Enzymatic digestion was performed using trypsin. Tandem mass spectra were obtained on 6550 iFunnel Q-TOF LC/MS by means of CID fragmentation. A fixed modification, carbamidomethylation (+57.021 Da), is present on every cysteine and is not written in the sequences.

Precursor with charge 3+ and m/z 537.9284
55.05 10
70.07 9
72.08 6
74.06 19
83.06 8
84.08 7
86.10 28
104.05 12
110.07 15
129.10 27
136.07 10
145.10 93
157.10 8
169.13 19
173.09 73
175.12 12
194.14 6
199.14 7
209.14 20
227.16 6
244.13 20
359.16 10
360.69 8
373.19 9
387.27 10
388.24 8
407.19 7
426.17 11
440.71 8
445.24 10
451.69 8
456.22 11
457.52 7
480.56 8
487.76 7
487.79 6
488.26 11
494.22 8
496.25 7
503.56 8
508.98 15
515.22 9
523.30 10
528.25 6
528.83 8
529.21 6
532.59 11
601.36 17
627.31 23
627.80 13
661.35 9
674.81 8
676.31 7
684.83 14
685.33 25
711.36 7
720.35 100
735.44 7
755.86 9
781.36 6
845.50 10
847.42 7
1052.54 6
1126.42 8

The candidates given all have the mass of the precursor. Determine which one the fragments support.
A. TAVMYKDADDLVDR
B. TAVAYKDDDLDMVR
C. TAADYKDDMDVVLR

C

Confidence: very high
Peaks accounted for: 72.08: imm(V), 74.06: a(1)+, 84.08: imm(K-NH3), 86.10: imm(L/I), 104.05: imm(M), 136.07: imm(Y), 145.10: a(2)+, 173.09: b(2)+, 175.12: y(1)+, 194.14: y(3)++, 244.13: b(3)+, 359.16: b(4)+, 387.27: y(3)+, 407.19: int(DYK), 480.56: y(12)+++, 601.36: y(5)+, 627.31: y(10)++, 676.31: y(11)-NH3++, 684.83: y(11)++, 720.35: y(12)++, 755.86: y(13)++, 847.42: y(7)+, 1126.42: b(10)+